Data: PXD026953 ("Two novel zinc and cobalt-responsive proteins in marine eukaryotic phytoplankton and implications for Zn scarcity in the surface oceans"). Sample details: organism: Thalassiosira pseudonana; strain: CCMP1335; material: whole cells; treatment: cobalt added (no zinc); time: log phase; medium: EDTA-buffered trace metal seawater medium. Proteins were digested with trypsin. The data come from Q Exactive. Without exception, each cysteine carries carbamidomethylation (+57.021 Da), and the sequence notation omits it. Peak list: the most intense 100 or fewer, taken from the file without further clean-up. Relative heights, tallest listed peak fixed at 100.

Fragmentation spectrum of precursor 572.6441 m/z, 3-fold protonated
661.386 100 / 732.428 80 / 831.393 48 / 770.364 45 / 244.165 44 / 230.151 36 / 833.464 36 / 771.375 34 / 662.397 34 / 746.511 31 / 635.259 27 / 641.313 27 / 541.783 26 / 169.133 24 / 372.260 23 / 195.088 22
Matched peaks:
  244.165 y2+
  372.260 y3+
  661.386 y6+
  732.428 y7+
  833.464 y8+
  641.313 b6+
  770.364 b7+
  230.151 int(TK)
Peptide: SNDKPVELTASTTKPK
Certainty: strong, 90%
Modifications: none
Calculated monoisotopic mass: 1714.9101 Da
Precursor mass error: +0.2 ppm
Protein: 26S proteasome regulatory subunit RPN1 2 (RPN1, B8C241)
Stretches of unproven order: S1-V6, S11-T13, P15-K16